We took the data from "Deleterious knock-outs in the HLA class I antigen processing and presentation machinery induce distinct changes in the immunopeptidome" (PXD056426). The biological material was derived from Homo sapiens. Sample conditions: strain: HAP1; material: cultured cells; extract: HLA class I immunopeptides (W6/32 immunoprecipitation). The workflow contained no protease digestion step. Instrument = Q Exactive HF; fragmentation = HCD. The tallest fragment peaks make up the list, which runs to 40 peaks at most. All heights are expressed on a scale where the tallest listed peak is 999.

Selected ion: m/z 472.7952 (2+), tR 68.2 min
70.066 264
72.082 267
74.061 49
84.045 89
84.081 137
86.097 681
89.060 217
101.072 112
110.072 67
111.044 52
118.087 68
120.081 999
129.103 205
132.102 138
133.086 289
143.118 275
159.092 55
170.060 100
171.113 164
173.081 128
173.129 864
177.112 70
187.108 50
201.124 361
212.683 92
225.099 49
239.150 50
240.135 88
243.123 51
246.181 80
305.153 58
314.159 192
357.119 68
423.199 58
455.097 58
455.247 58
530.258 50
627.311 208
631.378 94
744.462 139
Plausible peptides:
1) TVLGSLQKV | good
Formula: C42H77N11O13
Monoisotopic mass: 943.5702 Da
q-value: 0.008
Species: Homo sapiens
Peaks accounted for:
imm V: 72.082
a1: 74.061
imm Q-NH3: 84.045
imm K-NH3: 84.081
imm L/I: 86.097
imm Q: 101.072
y1: 118.087
a2: 173.129
b2: 201.124
y2: 246.181
y6: 631.378
y7: 744.462